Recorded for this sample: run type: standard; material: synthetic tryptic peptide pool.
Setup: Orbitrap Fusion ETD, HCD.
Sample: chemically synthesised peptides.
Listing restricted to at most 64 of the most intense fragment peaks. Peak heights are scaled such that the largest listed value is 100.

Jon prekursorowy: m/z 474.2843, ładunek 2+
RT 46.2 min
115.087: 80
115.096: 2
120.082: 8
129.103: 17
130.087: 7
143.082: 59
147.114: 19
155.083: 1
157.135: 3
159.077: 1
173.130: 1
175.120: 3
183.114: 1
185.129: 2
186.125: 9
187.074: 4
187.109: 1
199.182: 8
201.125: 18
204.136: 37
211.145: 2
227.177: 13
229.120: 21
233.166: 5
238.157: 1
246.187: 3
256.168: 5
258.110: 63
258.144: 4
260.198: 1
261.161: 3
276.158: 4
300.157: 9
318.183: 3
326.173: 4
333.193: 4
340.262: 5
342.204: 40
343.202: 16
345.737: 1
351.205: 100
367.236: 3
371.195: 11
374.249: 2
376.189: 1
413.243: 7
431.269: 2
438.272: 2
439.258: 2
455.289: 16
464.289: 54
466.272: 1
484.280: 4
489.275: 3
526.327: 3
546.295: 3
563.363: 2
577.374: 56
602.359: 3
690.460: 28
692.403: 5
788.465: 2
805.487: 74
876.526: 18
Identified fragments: 115.087: a2+, 120.082: Imm-F, 129.103: y1-H2O+, 130.087: y1-NH3+, 143.082: b2+, 147.114: y1+, 159.077: int(AD-CO), 186.125: y2-H2O+, 187.074: int(AD), 187.109: y2-NH3+, 199.182: int(LL-CO), 201.125: int(DL-CO), 204.136: y2+, 227.177: int(LL), 229.120: int(DL), 233.166: int(IF-CO), 258.110: b3+, 261.161: int(IF), 300.157: int(ADL), 318.183: int(IFG), 333.193: y3-H2O+, 340.262: int(LLI), 342.204: int(DLL), 343.202: a4+, 345.737: y6++, 351.205: y3+, 371.195: b4+, 374.249: int(LIF), 413.243: int(ADLL), 431.269: int(LIFG), 455.289: int(DLLI), 464.289: y4+, 466.272: b5-H2O+, 484.280: b5+, 577.374: y5+, 690.460: y6+, 788.465: y7-NH3+, 805.487: y7+, 876.526: y8+
Match: AADLLIFGK (99%)
PTMs: none; Chemical formula: C45H74N10O12; Intensity explained: 93%; Backbone bonds with an ion: 8 of 8; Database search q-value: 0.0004; Precursor neutral mass: 946.554 Da; Peptide ends: one end was not made by the enzyme